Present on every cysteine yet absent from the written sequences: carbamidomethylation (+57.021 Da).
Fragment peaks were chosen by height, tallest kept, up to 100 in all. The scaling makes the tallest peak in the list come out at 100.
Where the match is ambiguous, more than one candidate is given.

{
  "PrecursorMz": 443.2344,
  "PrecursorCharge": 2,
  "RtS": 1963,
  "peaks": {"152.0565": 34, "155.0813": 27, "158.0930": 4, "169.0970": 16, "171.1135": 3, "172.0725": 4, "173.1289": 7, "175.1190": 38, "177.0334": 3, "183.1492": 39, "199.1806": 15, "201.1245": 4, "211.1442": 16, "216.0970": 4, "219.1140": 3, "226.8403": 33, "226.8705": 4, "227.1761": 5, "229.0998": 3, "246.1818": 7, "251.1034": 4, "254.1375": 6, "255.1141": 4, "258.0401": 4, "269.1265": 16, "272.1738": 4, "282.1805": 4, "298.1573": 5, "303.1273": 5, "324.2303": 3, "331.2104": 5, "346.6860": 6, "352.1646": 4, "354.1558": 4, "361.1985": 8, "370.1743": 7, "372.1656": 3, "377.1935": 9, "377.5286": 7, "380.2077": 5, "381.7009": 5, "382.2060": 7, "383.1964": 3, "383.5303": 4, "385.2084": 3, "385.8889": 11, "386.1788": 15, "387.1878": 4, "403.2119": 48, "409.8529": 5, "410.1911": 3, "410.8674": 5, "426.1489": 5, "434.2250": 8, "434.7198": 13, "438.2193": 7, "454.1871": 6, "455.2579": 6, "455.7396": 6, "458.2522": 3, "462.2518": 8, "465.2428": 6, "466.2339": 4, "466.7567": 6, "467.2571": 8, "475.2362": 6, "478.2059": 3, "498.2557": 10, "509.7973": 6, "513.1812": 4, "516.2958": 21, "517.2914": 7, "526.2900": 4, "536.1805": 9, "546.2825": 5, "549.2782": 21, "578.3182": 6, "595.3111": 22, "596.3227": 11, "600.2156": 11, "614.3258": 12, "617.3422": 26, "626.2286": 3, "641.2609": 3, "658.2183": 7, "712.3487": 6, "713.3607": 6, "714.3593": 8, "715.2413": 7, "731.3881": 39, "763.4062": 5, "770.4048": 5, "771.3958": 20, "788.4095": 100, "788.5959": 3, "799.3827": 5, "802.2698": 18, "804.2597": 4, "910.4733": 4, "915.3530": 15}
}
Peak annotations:
175.1190 → y1 +R
403.2119 → y3 +PM
516.2958 → y4 +L
617.3422 → y5 +T
731.3881 → y6 +N
788.4095 → y7 +G
155.0813 → b2 +PG
269.1265 → b3 +N
370.1743 → b4 +T
158.0930 → y1-NH3
714.3593 → y6-NH3
770.4048 → y7-H2O
352.1646 → b4-H2O
465.2428 → b5-H2O
466.2339 → b5-NH3
434.2250 → parent-H2O 2+
434.7198 → parent-NH3 2+
Match: PGNTLPMR
Probability: 0.99
Molecular formula: C37H64N12O11S
Precursor error: +0.5 ppm
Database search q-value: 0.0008
Protein match: Large ribosomal subunit protein uL2 (rplB, P60424)
Location: 126-133
Species: Escherichia coli
Neutral mass: 884.454 Da

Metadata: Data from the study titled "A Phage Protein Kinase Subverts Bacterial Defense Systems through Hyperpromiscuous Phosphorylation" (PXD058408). Species of origin: Escherichia coli. Recorded for this sample: material: cells. Digest: trypsin. Fragment ions were generated by HCD.